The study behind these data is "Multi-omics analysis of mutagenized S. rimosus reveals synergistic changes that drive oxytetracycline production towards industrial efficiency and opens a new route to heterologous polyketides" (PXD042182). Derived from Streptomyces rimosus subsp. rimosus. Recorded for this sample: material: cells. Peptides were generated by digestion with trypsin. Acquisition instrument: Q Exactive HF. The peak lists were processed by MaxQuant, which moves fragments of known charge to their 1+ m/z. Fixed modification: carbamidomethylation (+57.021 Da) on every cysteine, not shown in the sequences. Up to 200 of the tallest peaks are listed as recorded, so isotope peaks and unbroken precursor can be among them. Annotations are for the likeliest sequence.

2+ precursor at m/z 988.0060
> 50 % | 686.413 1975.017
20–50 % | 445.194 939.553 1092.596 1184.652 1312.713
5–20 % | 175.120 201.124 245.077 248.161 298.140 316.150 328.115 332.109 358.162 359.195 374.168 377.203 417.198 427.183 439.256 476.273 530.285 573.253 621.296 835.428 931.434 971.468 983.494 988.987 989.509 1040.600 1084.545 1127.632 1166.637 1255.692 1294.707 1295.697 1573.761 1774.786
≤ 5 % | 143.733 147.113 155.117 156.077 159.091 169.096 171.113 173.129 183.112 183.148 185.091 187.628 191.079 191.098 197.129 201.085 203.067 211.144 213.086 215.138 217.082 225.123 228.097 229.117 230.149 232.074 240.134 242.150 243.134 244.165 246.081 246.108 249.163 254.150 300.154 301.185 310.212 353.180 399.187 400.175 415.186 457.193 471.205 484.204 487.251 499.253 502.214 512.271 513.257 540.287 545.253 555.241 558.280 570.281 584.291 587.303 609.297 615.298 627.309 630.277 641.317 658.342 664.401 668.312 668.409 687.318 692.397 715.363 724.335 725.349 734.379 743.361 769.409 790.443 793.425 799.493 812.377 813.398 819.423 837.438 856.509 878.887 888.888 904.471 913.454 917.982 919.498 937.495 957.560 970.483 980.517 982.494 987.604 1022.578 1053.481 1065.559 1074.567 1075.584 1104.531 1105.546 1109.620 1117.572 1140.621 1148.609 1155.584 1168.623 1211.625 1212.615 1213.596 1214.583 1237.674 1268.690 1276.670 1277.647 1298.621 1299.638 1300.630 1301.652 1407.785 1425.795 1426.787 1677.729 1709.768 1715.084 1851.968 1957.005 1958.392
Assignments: nothing assigned
Suggested sequence: unidentified